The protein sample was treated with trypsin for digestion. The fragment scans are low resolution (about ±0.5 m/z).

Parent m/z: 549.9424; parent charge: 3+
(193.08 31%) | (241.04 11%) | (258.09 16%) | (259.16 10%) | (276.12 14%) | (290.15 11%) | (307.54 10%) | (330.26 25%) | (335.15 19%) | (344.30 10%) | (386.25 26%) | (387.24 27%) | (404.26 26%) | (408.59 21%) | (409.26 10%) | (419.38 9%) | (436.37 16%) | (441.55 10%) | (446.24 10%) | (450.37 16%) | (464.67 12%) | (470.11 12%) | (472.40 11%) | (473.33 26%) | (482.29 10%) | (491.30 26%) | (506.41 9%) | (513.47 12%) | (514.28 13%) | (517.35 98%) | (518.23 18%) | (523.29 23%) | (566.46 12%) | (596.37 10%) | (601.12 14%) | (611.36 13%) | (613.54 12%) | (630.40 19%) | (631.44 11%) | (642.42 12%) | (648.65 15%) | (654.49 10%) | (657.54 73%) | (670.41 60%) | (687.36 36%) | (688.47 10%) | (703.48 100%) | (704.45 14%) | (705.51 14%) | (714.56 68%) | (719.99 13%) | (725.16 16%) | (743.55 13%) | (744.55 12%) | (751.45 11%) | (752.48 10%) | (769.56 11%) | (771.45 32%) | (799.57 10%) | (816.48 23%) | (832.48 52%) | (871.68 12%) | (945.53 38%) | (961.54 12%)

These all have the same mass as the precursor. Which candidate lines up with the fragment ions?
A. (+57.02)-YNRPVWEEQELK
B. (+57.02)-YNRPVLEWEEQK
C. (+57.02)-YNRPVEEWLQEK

Choose C, (+57.02)-YNRPVEEWLQEK. Matched fragment ions of the b and y series: 12 for A, 9 for B and 19 for C.

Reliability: high, 85%
Peak identities:
a1: 193.08
y2: 276.12
b2: 335.15
b5^2: 344.30
y3-H2O: 386.25
y3-NH3: 387.24
y3: 404.26
b7^2 or b3-H2O: 473.33
b3: 491.30
y4: 517.35
y4 13C: 518.23
b8^2: 566.46
y10^2: 657.54
b5-NH3: 670.41
b5: 687.36
b5 13C: 688.47
y5: 703.48
y5 13C: 704.45
y11^2: 714.56
b11^2: 751.45
b6: 816.48
y6: 832.48
b7: 945.53
y7: 961.54